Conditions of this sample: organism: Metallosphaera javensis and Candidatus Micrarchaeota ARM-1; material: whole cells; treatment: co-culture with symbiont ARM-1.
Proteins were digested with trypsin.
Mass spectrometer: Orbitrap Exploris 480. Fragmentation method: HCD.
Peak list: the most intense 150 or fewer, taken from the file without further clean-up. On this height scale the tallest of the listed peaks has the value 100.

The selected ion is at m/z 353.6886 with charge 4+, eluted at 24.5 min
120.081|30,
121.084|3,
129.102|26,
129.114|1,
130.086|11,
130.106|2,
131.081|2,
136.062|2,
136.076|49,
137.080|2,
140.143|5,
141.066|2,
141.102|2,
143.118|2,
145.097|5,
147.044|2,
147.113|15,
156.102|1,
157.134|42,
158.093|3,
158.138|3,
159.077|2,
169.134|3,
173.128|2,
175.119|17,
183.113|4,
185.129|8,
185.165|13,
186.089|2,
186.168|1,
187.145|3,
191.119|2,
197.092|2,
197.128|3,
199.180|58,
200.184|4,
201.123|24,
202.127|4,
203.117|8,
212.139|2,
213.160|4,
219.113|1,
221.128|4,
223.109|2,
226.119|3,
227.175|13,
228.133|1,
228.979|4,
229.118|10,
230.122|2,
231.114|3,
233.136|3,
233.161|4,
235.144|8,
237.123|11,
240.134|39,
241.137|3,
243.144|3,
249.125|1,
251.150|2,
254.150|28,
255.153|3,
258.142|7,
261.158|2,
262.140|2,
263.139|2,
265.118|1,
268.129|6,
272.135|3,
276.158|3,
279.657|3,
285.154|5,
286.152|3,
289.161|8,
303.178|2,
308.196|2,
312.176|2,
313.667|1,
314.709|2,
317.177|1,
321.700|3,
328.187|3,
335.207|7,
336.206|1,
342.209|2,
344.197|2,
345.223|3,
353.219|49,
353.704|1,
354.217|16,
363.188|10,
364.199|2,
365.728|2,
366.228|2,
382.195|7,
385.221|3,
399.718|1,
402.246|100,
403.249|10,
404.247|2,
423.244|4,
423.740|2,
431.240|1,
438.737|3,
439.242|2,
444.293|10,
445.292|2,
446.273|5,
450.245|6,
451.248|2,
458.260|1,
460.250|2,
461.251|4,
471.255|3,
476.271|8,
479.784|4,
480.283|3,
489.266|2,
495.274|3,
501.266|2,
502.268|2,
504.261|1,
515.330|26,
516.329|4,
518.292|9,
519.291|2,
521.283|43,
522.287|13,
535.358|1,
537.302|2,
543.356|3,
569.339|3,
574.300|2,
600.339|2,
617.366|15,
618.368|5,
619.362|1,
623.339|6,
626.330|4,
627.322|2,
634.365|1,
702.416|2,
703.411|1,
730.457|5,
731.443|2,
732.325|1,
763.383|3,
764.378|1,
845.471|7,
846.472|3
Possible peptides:
#1 TYGTILHHNLDK [0.90]
Mods: none | Chemical formula: C63H98N18O19 | Theoretical neutral mass: 1410.7256 Da | Mass error: -0.2 ppm | Intensity explained: 14% | Bonds covered: 9 of 11 | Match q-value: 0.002 | Observed mass: 1410.725 Da
Peaks accounted for: 129.102 -> y1-18; 130.086 -> y1-17; 130.106 -> y1-18 M+1; 136.076 -> immonium Y; 137.080 -> immonium Y M+1; 147.113 -> y1; 237.123 -> a2; 262.140 -> y2; 265.118 -> b2; 313.667 -> y5^2+; 364.199 -> y9^3+; 382.195 -> y6^2+; 438.737 -> y7^2+; 439.242 -> y7^2+ M+1; 471.255 -> y4-18; 489.266 -> y4; 495.274 -> y8^2+; 626.330 -> y5; 763.383 -> y6